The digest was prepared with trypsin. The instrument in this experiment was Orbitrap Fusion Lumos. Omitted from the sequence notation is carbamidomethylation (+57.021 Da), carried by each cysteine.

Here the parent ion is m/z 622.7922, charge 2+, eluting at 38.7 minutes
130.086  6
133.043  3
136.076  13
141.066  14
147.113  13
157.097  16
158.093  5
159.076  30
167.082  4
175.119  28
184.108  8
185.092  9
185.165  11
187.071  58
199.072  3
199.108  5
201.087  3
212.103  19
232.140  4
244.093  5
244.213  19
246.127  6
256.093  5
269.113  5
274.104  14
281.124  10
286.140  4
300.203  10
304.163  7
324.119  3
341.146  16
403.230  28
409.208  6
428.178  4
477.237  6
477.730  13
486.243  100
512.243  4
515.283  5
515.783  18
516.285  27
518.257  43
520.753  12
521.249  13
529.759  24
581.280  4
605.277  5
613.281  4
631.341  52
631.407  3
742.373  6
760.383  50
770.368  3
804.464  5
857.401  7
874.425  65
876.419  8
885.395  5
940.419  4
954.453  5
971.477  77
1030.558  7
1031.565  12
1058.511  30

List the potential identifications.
{"GESPNELDVER": 0.99}

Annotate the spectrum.
y1 175.119
y2 304.163
y3 403.230
y4 518.257
y5 631.341
y6 760.383
y7 874.425
y8 971.477
y8 2+ 486.243
y9 1058.511
y9 2+ 529.759
b2 187.071
b3 274.104
y1-NH3 158.093
y6-H2O 742.373
y7-NH3 857.401
y8-NH3 954.453
y8-H2O 2+ 477.237
y8-NH3 2+ 477.730
y9-H2O 2+ 520.753
y9-NH3 2+ 521.249
b3-H2O 256.093
a2 159.076
internal SP-CO 157.097
internal SP-H2O 167.082
internal PN-CO 184.108
internal SP 185.092
internal PN 212.103
internal NE 244.093
internal PNE 341.146
internal ESPN 428.178

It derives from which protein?
SH3 domain-containing protein (EHI_167940, C4MBA4), residues 287 to 297.

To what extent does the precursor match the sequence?
Theoretical m/z = 622.7913, thus error = +1.4 ppm.

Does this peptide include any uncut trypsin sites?
There are none.